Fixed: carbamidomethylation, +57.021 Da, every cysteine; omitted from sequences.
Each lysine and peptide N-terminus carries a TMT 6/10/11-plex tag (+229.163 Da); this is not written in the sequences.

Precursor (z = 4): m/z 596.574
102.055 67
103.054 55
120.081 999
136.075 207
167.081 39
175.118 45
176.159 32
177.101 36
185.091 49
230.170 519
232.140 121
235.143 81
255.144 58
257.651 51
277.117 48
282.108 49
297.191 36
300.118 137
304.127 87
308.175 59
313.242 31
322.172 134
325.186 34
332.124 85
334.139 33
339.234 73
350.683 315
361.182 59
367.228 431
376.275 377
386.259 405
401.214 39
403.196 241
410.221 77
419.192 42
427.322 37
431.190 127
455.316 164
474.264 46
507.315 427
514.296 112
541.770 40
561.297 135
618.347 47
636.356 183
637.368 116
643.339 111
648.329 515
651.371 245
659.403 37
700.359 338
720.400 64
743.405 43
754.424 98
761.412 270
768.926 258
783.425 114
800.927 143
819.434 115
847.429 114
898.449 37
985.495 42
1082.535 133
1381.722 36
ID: HFEGFPKPSDFEMK (0.99)
Modified residues: only the fixed ones
Calculated mass: 2382.2651 Da
Share of listed intensity explained: 67%
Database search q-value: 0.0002
Residues whose order the peaks leave open: P8-S9
Fragment assignments:
* 376.275 = y1
* 507.315 = y2
* 636.356 = y3
* 783.425 = y4
* 898.449 = y5
* 1082.535 = y7
* 541.770 = y7++
* 720.400 = y8++
* 768.926 = y9++
* 367.228 = b1
* 514.296 = b2
* 257.651 = b2++
* 643.339 = b3
* 322.172 = b3++
* 700.359 = b4
* 350.683 = b4++
* 847.429 = b5
* 651.371 = b7++
* 800.927 = b10++
* 618.347 = y3-H2O
* 339.234 = a1
* 819.434 = a5
* 167.081 = internal PS-H2O
* 185.091 = internal PS
* 277.117 = internal FE
* 282.108 = internal PSD-H2O
* 300.118 = internal PSD
* 334.139 = internal FEG
* 427.322 = internal PK-CO
* 431.190 = internal EGFP
* 455.316 = internal PK
* 659.403 = internal GFPK
* 754.424 = internal PKPSD
* 102.055 = imm E
* 120.081 = imm F
* 230.170 = tag ion

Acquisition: Sample source (organism): Gallus gallus. The sample: strain: specific-pathogen-free chicken; material: bursa of Fabricius; fraction: 5. Proteins were proteolysed with trypsin. How were the spectra acquired? On Q Exactive Plus, using HCD.